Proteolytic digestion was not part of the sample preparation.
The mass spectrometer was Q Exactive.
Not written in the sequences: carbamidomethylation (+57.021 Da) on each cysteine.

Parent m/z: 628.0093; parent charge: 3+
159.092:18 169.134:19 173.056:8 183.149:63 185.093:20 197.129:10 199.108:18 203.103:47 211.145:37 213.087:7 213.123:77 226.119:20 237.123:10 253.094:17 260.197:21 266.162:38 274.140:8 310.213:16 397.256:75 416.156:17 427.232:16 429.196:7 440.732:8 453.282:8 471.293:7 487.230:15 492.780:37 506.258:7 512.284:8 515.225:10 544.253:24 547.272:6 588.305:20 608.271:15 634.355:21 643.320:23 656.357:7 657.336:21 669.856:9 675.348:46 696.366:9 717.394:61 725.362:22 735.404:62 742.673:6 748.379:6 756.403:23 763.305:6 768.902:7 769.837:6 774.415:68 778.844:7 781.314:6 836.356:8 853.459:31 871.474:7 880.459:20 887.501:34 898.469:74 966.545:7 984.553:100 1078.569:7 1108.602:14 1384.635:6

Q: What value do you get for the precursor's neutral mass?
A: Multiplying (m/z − 1.00728) by 3 gives a neutral mass of 1881.006 Da.

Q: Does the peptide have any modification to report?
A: None.

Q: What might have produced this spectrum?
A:
  KQLTYTYPLVYDHKL (99%)

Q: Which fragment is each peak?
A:
183.149 internal-PL-CO
211.145 internal-PL
253.094 internal-DH
260.197 y2
266.162 internal-HK
310.213 internal-PLV
397.256 y3
416.156 internal-YDH
440.732 b7-H2O(2+)
453.282 b4-H2O
471.293 b4
492.780 y8(2+)
506.258 internal-QLTY
512.284 y4
515.225 internal-VYDH
544.253 internal-YDHK
588.305 internal-PLVYD
634.355 b5
657.336 y5-H2O
675.348 y5
717.394 b6-H2O
725.362 internal-PLVYDH
735.404 b6
748.379 y12-NH3(2+)
756.403 y6-H2O
774.415 y6
880.459 b7-H2O
887.501 y7
898.469 b7
966.545 y8-H2O
984.553 y8
1108.602 b9

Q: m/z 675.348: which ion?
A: At m/z 675.348 the ion is y5, which denotes the last 5 residues (YDHKL), charge 1+.

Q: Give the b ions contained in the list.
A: b4, b5, b6, b7 and b9.

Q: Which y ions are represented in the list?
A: y2, y3, y4, y5, y6, y7 and y8.

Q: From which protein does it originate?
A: Deoxyribonuclease-2-alpha (Dnase2, P56542, Mus musculus), residues 174 to 188.